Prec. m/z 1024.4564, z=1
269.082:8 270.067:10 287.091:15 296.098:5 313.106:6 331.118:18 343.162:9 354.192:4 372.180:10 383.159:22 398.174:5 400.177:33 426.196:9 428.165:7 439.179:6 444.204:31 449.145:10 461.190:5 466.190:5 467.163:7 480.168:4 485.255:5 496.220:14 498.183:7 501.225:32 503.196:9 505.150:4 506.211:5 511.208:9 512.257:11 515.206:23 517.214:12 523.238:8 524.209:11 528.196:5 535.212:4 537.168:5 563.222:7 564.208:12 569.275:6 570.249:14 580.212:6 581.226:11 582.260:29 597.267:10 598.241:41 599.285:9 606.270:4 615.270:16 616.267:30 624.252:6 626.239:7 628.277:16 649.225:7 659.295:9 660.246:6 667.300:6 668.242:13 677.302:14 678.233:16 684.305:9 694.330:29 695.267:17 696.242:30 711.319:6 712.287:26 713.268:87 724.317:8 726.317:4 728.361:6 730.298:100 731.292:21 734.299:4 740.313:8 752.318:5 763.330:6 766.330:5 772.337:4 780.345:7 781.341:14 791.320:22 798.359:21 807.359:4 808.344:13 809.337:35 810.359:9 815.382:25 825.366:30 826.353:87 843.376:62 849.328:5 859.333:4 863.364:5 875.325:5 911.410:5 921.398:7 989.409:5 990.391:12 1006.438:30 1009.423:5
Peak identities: 287.091: internal GND, 331.118: b3, 343.162: internal NDL, 400.177: internal DLGN, 426.196: b4-H2O, 444.204: b4, 501.225: b5, 506.211: y4-H2O, 563.222: y5-H2O, 564.208: y5-NH3, 597.267: b6-H2O, 598.241: b6-NH3, 615.270: b6, 677.302: y6-NH3, 694.330: y6, 712.287: b7-H2O, 713.268: b7-NH3, 730.298: b7, 731.292: b7 13C, 809.337: y7, 815.382: a8, 825.366: b8-H2O, 826.353: b8-NH3, 843.376: b8, 1006.438: precursor-H2O
Peptide call: NTDLGNDLY
Estimated confidence: firm, 99%
Close rivals: none
Formula: C43H65N11O18; Mass error: -1.7 ppm; Cleavages seen: 7 of 8; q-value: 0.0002; Order not shown by the fragments: N1-T2

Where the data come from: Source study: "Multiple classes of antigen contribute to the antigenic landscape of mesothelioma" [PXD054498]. Biological source: Homo sapiens. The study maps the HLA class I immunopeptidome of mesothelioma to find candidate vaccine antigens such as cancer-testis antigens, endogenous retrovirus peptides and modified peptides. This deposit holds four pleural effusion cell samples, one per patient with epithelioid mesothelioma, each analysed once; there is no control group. Recorded for this sample: material: pleural effusion cells; clinical group: epithelioid malignant pleural mesothelioma; extract: HLA class I peptides (W6/32 immunoprecipitation). Enzyme: none (no digestion step). MS/MS acquired on Bruker Daltonics timsTOF series.